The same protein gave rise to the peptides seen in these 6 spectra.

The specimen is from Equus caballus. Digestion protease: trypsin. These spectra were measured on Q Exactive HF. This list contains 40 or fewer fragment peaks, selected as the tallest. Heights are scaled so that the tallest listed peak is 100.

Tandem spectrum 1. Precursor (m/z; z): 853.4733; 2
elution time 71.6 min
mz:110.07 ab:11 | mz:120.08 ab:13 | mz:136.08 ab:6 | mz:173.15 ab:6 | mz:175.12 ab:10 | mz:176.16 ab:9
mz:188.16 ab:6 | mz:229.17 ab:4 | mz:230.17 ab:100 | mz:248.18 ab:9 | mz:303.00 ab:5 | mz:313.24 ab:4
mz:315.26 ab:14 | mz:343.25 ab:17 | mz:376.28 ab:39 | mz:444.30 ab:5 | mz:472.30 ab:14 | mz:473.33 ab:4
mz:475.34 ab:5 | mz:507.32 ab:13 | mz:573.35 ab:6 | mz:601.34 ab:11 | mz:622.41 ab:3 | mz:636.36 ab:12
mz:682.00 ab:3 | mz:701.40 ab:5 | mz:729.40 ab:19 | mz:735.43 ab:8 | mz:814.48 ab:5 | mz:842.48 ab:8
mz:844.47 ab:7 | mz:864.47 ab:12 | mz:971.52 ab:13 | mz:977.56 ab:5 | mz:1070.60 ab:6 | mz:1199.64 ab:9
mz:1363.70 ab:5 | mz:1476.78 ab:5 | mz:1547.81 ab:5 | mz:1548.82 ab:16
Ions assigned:
230.17 whole tag
376.28 y1
729.40 b4
343.25 b1
315.26 a1
472.30 b2
971.52 b6
507.32 y2
864.47 y5
636.36 y3
601.34 b3
1199.64 b8
735.43 y4
842.48 b5
844.47 prec-H2O^2+
573.35 a3
1070.60 b7
1363.70 y9
977.56 y6
701.40 a4
444.30 a2
814.48 a5
Plausible peptides: {"(+229.16)-IEEQIEVEMK(+229.16)": "99%"}

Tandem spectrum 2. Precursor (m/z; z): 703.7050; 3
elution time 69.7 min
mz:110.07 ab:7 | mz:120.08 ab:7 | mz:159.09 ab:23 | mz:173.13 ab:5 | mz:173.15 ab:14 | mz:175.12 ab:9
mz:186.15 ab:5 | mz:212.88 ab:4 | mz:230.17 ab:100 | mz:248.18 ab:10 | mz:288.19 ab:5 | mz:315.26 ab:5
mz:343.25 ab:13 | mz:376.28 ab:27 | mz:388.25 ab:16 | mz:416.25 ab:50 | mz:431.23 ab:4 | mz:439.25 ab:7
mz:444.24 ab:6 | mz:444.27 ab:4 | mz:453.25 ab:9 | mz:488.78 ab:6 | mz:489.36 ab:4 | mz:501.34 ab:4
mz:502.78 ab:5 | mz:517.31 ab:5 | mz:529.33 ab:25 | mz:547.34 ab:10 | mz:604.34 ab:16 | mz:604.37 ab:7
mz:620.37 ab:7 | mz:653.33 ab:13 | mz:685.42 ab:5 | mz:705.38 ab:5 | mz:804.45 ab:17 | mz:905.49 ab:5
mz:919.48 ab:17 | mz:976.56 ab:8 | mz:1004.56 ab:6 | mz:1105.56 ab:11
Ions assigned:
230.17 whole tag
159.09 immonium W
919.48 y9
604.34 y6
653.33 b9^2+
1105.56 y10
453.25 b6^2+
175.12 y1
976.56 a7
444.24 b6-H2O^2+
1004.56 b7
502.78 b7^2+
905.49 b6
517.31 y5
Plausible peptides: {"(+229.16)-RDTTTTVWDTVSATVAR": "99%"}

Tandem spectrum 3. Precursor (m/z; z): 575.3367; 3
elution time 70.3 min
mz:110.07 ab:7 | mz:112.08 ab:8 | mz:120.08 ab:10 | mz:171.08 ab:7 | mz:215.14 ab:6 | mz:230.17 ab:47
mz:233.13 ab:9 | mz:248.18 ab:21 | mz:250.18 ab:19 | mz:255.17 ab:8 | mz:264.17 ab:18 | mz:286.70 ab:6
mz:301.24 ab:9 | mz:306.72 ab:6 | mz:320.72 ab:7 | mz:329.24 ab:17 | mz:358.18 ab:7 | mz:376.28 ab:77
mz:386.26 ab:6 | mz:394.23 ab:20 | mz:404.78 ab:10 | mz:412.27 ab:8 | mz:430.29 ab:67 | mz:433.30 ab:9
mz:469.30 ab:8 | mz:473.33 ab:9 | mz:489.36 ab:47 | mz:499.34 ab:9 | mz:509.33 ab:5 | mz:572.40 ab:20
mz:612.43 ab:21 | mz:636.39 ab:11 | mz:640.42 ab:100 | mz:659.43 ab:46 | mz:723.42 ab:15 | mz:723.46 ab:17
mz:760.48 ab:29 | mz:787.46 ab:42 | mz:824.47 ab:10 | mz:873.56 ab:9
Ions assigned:
640.42 b4
376.28 y1
430.29 b2
489.36 y2
230.17 whole tag
659.43 y4-CH4SO
787.46 b5
760.48 y5-CH4SO
612.43 a4
572.40 y3-CH4SO
723.46 b5-CH4SO
329.24 b1
723.42 y4
636.39 y3
824.47 y5
301.24 a1
873.56 y6-CH4SO
499.34 a3
412.27 b2-H2O
358.18 int PIM(+15.99)
215.14 int IT
509.33 b3-H2O
Plausible peptides: {"(+229.16)-VTPIM(+15.99)ITSM(+15.99)LK(+229.16)": "99%"}

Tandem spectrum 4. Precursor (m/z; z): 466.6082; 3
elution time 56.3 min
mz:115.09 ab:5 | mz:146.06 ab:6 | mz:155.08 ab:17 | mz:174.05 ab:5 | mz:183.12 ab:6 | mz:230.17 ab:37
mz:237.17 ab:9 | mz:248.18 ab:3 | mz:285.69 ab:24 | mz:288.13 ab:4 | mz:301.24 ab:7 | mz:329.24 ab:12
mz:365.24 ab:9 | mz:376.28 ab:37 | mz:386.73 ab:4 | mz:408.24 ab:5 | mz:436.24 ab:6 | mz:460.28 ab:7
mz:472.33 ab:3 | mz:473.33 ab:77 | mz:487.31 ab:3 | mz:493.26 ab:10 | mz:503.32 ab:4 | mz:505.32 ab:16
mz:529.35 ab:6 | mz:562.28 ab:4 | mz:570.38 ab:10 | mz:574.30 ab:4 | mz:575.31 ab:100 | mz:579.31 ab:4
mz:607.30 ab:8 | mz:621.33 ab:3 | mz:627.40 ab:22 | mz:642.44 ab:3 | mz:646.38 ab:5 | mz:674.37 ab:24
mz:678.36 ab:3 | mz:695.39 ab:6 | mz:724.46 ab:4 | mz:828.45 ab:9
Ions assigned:
575.31 b3
473.33 y2
376.28 y1
230.17 whole tag
285.69 y3^2+
674.37 b4
627.40 y4
155.08 int PG
329.24 b1
570.38 y3
237.17 y2^2+
828.45 b6
460.28 b2
301.24 a1
646.38 a4
724.46 y5
Plausible peptides: {"(+229.16)-VMDVPGPPK(+229.16)": "99%"}

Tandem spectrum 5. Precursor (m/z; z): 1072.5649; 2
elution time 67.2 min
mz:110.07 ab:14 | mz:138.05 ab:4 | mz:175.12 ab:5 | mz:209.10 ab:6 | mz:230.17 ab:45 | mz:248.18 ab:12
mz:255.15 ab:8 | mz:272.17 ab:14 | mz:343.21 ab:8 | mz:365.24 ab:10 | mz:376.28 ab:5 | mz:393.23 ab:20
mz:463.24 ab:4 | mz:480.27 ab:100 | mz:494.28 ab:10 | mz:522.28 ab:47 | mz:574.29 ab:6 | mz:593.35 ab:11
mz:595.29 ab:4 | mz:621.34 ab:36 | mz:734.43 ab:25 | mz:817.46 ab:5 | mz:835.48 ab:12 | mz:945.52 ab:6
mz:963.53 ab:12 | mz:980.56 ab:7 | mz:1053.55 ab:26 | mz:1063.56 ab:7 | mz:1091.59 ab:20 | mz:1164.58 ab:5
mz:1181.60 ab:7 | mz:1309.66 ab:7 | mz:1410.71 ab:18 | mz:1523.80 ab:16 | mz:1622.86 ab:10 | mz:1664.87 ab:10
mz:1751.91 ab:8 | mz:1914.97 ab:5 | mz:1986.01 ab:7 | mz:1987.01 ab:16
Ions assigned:
480.27 y4
522.28 b2
230.17 whole tag
621.34 b3
1053.55 y9
734.43 b4
1091.59 b7
393.23 b1
1410.71 y12
1523.80 y13
110.07 immonium H
272.17 y2
963.53 b6
835.48 b5
593.35 a3
1622.86 y14
365.24 a1
494.28 a2
1664.87 b12
343.21 y3
255.15 y2-NH3
1751.91 y15
1309.66 y11
1181.60 y10
1063.56 prec-H2O^2+
209.10 int HA
945.52 b6-H2O
574.29 int PFTLD
175.12 y1
1164.58 y10-NH3
817.46 b5-H2O
595.29 y5
463.24 y4-NH3
Plausible peptides: {"(+229.16)-YEVLTQQPFTLDHAPR": "99%"}

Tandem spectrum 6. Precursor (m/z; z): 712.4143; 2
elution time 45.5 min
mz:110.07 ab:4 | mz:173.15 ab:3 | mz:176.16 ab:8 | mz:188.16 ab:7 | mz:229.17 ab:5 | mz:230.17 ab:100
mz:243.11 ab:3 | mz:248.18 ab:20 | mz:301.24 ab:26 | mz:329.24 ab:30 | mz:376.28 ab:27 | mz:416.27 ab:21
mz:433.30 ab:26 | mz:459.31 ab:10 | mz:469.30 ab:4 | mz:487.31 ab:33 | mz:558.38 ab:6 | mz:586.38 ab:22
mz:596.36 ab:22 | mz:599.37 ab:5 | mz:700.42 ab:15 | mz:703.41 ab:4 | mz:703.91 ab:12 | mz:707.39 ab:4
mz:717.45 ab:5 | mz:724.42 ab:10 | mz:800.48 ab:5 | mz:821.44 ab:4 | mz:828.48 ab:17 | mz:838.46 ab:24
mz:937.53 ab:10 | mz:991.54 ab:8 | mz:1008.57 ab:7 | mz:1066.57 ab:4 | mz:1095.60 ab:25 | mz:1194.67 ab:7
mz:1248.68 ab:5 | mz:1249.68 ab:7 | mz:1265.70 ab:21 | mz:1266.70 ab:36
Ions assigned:
230.17 whole tag
487.31 b3
329.24 b1
376.28 y1
301.24 a1
433.30 y2
1095.60 y8
838.46 y5
586.38 b4
596.36 y3
416.27 b2
828.48 b6
700.42 b5
703.91 prec-NH3^2+
459.31 a3
937.53 y6
724.42 y4
991.54 b7
1008.57 y7
558.38 a4
800.48 a6
469.30 b3-H2O
703.41 prec-H2O^2+
707.39 y4-NH3
821.44 y5-NH3
243.11 int NQ
Plausible peptides: {"(+229.16)-VSAVNQYGK(+229.16)": "99%"}

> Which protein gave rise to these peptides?
Titin (TTN, A0A5F5PKC5).